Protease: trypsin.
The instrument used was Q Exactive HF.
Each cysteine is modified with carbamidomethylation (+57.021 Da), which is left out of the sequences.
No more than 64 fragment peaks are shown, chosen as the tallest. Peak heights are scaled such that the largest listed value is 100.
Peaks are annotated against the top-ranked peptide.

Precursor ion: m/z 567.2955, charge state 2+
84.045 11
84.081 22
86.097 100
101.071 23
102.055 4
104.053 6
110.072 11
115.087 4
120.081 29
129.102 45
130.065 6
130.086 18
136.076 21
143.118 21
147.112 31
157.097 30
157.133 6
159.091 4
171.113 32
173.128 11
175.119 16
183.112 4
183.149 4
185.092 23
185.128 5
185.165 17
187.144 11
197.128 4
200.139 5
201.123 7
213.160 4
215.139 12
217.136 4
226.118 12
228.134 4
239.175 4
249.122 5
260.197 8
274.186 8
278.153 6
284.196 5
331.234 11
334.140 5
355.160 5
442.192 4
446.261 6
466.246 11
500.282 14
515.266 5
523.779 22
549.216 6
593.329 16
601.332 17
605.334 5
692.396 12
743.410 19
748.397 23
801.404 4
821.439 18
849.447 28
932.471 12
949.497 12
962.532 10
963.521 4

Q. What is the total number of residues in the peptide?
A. The peptide is 10 residues long.

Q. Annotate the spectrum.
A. immonium E-H2O at 84.045, immonium K-NH3 at 84.081, immonium L/I at 86.097, immonium Q at 101.071, immonium E at 102.055, immonium F at 120.081, y1-H2O at 129.102, y1-NH3 at 130.086, y1 at 147.112, a2 at 157.097, int(AL-CO) at 157.133, b2 at 185.092, int(AL) at 185.128, int(PQ) at 226.118, y2 at 260.197, y3 at 331.234, int(FDA) at 334.140, int(PQE) at 355.160, b4 at 442.192, y4 at 446.261, y8-H2O++ at 466.246, y9-NH3++ at 515.266, y9++ at 523.779, y5 at 593.329, y6 at 692.396, y7 at 821.439, y8-NH3 at 932.471, y8 at 949.497

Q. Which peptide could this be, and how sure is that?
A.
1) SPQEVFDALK | 0.99

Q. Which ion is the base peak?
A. m/z 86.097 is assigned as immonium L/I, that is, the immonium ion of leucine or isoleucine.

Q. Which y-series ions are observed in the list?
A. y1, y2, y3, y4, y5, y6, y7, y8 and y9.

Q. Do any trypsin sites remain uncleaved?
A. Missed sites: 0.

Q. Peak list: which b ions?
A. b2 and b4.